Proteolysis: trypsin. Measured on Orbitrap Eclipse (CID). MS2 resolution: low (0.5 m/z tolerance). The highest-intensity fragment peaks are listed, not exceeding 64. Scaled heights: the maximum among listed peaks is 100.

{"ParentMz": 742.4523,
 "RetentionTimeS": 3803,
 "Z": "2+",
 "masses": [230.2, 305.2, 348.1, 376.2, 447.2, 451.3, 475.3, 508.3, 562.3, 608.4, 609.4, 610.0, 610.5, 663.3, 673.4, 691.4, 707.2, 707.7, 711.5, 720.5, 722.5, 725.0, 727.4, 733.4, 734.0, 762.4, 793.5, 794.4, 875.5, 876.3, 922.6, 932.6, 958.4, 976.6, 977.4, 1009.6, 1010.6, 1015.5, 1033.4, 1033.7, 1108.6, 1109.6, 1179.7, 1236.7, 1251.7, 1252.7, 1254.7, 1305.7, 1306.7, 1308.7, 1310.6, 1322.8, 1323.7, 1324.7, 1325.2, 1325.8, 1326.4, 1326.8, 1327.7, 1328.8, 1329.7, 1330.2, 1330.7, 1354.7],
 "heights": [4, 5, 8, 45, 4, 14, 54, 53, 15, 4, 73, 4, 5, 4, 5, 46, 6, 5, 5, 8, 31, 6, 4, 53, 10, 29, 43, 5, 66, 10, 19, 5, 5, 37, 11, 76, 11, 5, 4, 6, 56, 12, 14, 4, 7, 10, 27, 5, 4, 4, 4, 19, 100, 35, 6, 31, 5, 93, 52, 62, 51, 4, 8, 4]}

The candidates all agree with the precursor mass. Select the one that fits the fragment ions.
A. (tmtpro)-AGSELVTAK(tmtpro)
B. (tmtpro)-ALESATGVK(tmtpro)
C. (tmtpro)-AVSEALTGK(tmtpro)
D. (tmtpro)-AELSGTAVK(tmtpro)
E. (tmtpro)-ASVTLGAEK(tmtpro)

C.

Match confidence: almost certain, 99%
Fragment annotation:
348.1,a1
376.2,b1
447.2,a2
451.3,y1
475.3,b2
508.3,y2
562.3,b3
609.4,y3
673.4,b4-H2O
691.4,b4
722.5,y4
733.4,prec-H2O^2
762.4,b5
793.5,y5
794.4,y5+i
875.5,b6
876.3,b6+i
922.6,y6
958.4,b7-H2O
976.6,b7
977.4,b7+i
1009.6,y7
1010.6,y7+i
1015.5,b8-H2O
1033.4,b8
1108.6,y8
1109.6,y8+i